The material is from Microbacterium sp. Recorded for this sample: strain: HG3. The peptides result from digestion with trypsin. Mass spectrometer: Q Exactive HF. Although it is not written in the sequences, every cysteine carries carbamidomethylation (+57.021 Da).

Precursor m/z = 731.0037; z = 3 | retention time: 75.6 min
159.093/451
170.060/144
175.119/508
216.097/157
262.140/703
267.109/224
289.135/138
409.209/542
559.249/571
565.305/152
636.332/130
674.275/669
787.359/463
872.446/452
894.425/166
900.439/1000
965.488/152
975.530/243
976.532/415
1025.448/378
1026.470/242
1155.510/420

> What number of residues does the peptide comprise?
It has 19 residues.

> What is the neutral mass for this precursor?
Multiplying (m/z − 1.00728) by 3 gives a neutral mass of 2189.989 Da.

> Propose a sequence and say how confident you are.
TREGN(+0.98)DLIHEMEEAGVFDK
Chance of being right: 0.95
Next best: none close

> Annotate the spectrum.
m/z 262.140: y2
m/z 267.109: HE internal
m/z 409.209: y3
m/z 559.249: b5
m/z 565.305: y5
m/z 636.332: y6
m/z 674.275: b6
m/z 787.359: b7
m/z 872.446: a8
m/z 894.425: y8
m/z 900.439: b8
m/z 1025.448: y9